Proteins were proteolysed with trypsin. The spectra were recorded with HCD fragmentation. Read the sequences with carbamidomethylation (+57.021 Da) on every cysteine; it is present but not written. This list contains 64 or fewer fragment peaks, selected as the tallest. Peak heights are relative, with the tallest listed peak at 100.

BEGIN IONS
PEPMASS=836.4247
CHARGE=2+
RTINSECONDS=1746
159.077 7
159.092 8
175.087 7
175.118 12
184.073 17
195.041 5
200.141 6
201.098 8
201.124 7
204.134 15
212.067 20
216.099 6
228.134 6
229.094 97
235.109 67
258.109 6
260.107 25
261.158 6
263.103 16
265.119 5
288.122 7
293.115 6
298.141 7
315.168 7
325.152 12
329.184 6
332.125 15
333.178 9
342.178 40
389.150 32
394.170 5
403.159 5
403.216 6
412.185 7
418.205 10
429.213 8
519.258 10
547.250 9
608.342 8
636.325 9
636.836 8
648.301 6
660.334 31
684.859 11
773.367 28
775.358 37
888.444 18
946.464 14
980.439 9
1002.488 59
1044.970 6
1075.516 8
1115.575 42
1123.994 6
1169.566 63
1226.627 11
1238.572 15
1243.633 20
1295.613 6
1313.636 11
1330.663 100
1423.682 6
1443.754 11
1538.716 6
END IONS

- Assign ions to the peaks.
  175.118 y1
418.205 y3
547.250 y4
660.334 y5
775.358 y6
888.444 y7
1002.488 y8
1115.575 y9
1243.633 y10
1330.663 y11
1443.754 y12
229.094 b2
342.178 b3
429.213 b4
1313.636 y11-NH3
212.067 b2-NH3
325.152 b3-NH3
412.185 b4-NH3
201.098 a2
200.141 int NI-CO
201.124 int IS
216.099 int SQ
228.134 int NI
315.168 int NIS
329.184 int ISQ

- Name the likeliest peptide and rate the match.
  * NNISQLNIDLENER	99%
Apparently also in the isolation window: DFSAEYEEDGKYEGLQEWEGK/3 at m/z 837.03, with y2 204.134, b2 263.103, y3 333.178, y4 519.258, y5 648.301, y8 946.464, y9 1075.516, y10 1238.572, y12 1423.682, y13 1538.716